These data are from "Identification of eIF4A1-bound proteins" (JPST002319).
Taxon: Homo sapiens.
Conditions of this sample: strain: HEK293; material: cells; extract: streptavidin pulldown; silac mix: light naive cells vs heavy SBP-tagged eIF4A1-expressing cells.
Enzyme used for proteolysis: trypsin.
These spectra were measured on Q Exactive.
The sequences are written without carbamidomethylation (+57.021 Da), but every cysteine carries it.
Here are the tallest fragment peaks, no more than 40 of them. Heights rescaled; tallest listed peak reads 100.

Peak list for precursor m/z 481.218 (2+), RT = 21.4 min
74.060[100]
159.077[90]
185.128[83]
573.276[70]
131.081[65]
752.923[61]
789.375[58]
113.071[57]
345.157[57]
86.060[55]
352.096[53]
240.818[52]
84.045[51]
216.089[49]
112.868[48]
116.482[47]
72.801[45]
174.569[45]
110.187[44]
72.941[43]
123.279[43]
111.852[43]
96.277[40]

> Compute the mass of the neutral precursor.
Subtract 1.00728 from the m/z and multiply the result by 2: 960.421 Da.

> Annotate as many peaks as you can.
185.128 is y1 +R[+10.0083] | 345.157 is y2 +C | 573.276 is y4 +EV | 159.077 is b2 +GT | 131.081 is a2 | 74.060 is imm. T | 84.045 is imm. E-H2O

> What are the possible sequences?
GTTEEVCR[+10.0083]
Est. probability: 99%
Also possible: none

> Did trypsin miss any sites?
There are none.

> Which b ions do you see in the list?
b2.